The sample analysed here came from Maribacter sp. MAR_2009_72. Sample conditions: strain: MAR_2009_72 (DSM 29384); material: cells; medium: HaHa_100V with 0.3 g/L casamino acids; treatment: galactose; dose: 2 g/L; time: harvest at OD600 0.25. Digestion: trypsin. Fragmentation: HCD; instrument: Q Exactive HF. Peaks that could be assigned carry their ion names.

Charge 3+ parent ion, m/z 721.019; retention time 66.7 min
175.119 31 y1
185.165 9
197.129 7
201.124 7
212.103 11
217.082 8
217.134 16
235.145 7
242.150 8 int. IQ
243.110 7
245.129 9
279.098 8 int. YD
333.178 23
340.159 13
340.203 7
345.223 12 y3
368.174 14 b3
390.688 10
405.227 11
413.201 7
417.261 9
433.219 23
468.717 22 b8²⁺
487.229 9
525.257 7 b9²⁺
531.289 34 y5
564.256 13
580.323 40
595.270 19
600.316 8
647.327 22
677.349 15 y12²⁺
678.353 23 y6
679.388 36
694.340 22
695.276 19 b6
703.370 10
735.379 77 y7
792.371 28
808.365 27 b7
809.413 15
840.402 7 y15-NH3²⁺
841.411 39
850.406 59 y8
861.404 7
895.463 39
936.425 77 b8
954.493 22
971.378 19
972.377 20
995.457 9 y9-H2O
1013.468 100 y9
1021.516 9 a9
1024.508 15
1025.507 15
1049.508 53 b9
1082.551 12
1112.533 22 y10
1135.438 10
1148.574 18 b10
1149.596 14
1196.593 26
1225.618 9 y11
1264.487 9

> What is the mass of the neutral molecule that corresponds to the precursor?
A neutral mass of 2160.035 Da follows from (m/z − 1.00728) × 3.

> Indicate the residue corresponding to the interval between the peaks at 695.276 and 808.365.
Gap of 113.089 observed, consistent with residue mass 113.084 for leucine or isoleucine (L/I).

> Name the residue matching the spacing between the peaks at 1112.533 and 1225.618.
The observed gap, 113.085, agrees with the residue mass of leucine or isoleucine (L/I), 113.084.

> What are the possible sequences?
MVHPDDIQLVYDGFGEAVR
Match confidence: confident, 99%
Likely co-fragmented peptide: FPNQLFVFDGEK [z=2] - b2 245.129, y3 333.178, b4 487.229, y5 595.270, b5 600.316, y6 694.340, y7 841.411, y8 954.493, y9 1082.551, y10 1196.593